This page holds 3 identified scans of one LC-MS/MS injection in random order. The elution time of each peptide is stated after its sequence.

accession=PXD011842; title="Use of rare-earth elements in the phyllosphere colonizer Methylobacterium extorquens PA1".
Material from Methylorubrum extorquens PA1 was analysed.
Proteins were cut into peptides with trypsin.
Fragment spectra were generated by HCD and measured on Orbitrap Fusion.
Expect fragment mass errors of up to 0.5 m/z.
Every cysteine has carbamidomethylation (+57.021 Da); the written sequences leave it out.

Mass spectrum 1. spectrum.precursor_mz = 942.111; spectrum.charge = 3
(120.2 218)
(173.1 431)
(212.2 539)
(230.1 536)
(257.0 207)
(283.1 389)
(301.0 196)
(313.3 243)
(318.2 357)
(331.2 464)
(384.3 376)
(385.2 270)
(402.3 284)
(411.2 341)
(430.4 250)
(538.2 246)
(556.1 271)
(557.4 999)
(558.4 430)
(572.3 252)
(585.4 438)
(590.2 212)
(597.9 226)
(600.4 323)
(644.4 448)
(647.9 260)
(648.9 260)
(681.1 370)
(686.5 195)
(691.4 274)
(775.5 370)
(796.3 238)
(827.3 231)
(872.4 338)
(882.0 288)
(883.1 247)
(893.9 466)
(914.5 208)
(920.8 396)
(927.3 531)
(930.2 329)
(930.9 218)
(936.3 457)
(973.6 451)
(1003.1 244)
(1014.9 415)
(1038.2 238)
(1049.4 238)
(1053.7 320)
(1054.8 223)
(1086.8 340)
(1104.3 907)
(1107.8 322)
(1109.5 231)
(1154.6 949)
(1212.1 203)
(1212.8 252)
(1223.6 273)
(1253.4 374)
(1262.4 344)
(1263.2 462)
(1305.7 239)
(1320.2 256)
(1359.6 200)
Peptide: AGTATDTTDLDSFFSAHLAETDPEIAK [very strong]
Peaks accounted for:
(120.2 218) "imm. F"
(173.1 431) "?"
(212.2 539) "b3-H2O"
(230.1 536) "b3"
(257.0 207) "?"
(283.1 389) "b4-H2O"
(301.0 196) "b4"
(313.3 243) "y3-H2O"
(318.2 357) "?"
(331.2 464) "y3"
(384.3 376) "b5-H2O"
(385.2 270) "?"
(402.3 284) "b5"
(411.2 341) "?"
(430.4 250) "?"
(538.2 246) "?"
(556.1 271) "?"
(557.4 999) "y5"
(558.4 430) "y5 13C"
(572.3 252) "?"
(585.4 438) "?"
(590.2 212) "?"
(597.9 226) "?"
(600.4 323) "?"
(644.4 448) "?"
(647.9 260) "y12 2+"
(648.9 260) "b13 2+"
(681.1 370) "?"
(686.5 195) "?"
(691.4 274) "y13 2+ or a8"
(775.5 370) "?"
(796.3 238) "?"
(827.3 231) "?"
(872.4 338) "?"
(882.0 288) "y16 2+"
(883.1 247) "?"
(893.9 466) "?"
(914.5 208) "?"
(920.8 396) "?"
(927.3 531) "?"
(930.2 329) "?"
(930.9 218) "?"
(936.3 457) "parent-H2O 3+"
(973.6 451) "y9"
(1003.1 244) "?"
(1014.9 415) "?"
(1038.2 238) "?"
(1049.4 238) "?"
(1053.7 320) "y19 2+"
(1054.8 223) "?"
(1086.8 340) "y10"
(1104.3 907) "y20 2+"
(1107.8 322) "?"
(1109.5 231) "?"
(1154.6 949) "y21 2+"
(1212.1 203) "y22 2+"
(1212.8 252) "?"
(1223.6 273) "y11"
(1253.4 374) "?"
(1262.4 344) "?"
(1263.2 462) "?"
(1305.7 239) "?"
(1320.2 256) "?"
(1359.6 200) "?"
Retention time: 84.0 min

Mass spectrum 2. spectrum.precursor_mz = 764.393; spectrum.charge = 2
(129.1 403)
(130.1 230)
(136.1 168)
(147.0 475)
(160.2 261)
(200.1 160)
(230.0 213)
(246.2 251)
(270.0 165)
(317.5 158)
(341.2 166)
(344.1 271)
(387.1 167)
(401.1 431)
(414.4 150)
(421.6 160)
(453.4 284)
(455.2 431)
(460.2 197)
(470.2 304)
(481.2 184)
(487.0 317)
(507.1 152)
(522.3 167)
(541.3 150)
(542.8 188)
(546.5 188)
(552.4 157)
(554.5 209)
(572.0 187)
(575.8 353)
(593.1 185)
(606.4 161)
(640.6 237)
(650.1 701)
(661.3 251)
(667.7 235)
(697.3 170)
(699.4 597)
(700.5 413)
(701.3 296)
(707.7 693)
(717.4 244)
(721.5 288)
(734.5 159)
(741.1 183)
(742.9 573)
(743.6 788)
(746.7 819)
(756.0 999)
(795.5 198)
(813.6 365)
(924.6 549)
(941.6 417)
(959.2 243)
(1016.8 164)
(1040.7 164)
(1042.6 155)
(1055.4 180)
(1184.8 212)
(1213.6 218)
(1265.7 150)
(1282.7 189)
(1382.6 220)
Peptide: [Carbamyl]-ADNGSVQNPDKIVK [strong]
Peaks accounted for:
(129.1 403) "y1-H2O"
(130.1 230) "?"
(136.1 168) "?"
(147.0 475) "y1"
(160.2 261) "?"
(200.1 160) "?"
(230.0 213) "b2"
(246.2 251) "y2"
(270.0 165) "?"
(317.5 158) "?"
(341.2 166) "y3-H2O"
(344.1 271) "b3"
(387.1 167) "?"
(401.1 431) "b4"
(414.4 150) "?"
(421.6 160) "?"
(453.4 284) "?"
(455.2 431) "?"
(460.2 197) "a5"
(470.2 304) "b5-H2O"
(481.2 184) "?"
(487.0 317) "?"
(507.1 152) "?"
(522.3 167) "?"
(541.3 150) "?"
(542.8 188) "?"
(546.5 188) "?"
(552.4 157) "?"
(554.5 209) "?"
(572.0 187) "?"
(575.8 353) "?"
(593.1 185) "y11 2+"
(606.4 161) "?"
(640.6 237) "?"
(650.1 701) "y12 2+"
(661.3 251) "?"
(667.7 235) "?"
(697.3 170) "b7-H2O"
(699.4 597) "y6"
(700.5 413) "?"
(701.3 296) "?"
(707.7 693) "y13 2+"
(717.4 244) "?"
(721.5 288) "?"
(734.5 159) "?"
(741.1 183) "?"
(742.9 573) "?"
(743.6 788) "?"
(746.7 819) "?"
(756.0 999) "?"
(795.5 198) "y7-H2O"
(813.6 365) "y7"
(924.6 549) "?"
(941.6 417) "y8"
(959.2 243) "?"
(1016.8 164) "?"
(1040.7 164) "y9"
(1042.6 155) "?"
(1055.4 180) "?"
(1184.8 212) "y11"
(1213.6 218) "?"
(1265.7 150) "b12-NH3"
(1282.7 189) "b12"
(1382.6 220) "?"
Retention time: 34.4 min

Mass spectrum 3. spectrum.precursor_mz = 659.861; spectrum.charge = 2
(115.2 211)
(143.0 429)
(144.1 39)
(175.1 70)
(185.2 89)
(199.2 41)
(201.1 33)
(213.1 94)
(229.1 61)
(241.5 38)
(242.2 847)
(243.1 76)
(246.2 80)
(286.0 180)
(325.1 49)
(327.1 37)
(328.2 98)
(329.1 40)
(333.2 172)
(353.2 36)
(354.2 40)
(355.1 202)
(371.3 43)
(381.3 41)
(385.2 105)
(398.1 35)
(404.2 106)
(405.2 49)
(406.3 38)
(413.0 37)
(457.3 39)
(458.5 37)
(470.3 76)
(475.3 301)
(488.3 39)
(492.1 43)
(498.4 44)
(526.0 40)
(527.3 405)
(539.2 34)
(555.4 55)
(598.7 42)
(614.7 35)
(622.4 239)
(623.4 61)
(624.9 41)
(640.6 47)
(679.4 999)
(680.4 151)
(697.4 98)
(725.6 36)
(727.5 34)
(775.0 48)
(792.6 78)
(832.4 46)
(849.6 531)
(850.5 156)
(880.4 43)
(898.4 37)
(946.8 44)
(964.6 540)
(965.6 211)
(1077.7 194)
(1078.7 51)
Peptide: [Carbamyl]-VVIDGLGFAASAR [strong]
Peaks accounted for:
(115.2 211) "a1"
(143.0 429) "b1"
(144.1 39) "?"
(175.1 70) "y1"
(185.2 89) "?"
(199.2 41) "?"
(201.1 33) "?"
(213.1 94) "?"
(229.1 61) "y2-NH3"
(241.5 38) "?"
(242.2 847) "b2"
(243.1 76) "?"
(246.2 80) "y2"
(286.0 180) "?"
(325.1 49) "?"
(327.1 37) "?"
(328.2 98) "?"
(329.1 40) "?"
(333.2 172) "y3"
(353.2 36) "?"
(354.2 40) "?"
(355.1 202) "b3"
(371.3 43) "?"
(381.3 41) "?"
(385.2 105) "?"
(398.1 35) "?"
(404.2 106) "y4"
(405.2 49) "?"
(406.3 38) "?"
(413.0 37) "?"
(457.3 39) "y5-H2O"
(458.5 37) "?"
(470.3 76) "b4"
(475.3 301) "y5"
(488.3 39) "?"
(492.1 43) "?"
(498.4 44) "?"
(526.0 40) "?"
(527.3 405) "b5"
(539.2 34) "?"
(555.4 55) "?"
(598.7 42) "?"
(614.7 35) "?"
(622.4 239) "y6"
(623.4 61) "y6 13C"
(624.9 41) "?"
(640.6 47) "?"
(679.4 999) "y7"
(680.4 151) "y7 13C"
(697.4 98) "b7"
(725.6 36) "?"
(727.5 34) "?"
(775.0 48) "?"
(792.6 78) "y8"
(832.4 46) "y9-NH3"
(849.6 531) "y9"
(850.5 156) "y9 13C"
(880.4 43) "?"
(898.4 37) "?"
(946.8 44) "?"
(964.6 540) "y10"
(965.6 211) "y10 13C"
(1077.7 194) "y11"
(1078.7 51) "y11 13C"
Retention time: 100.7 min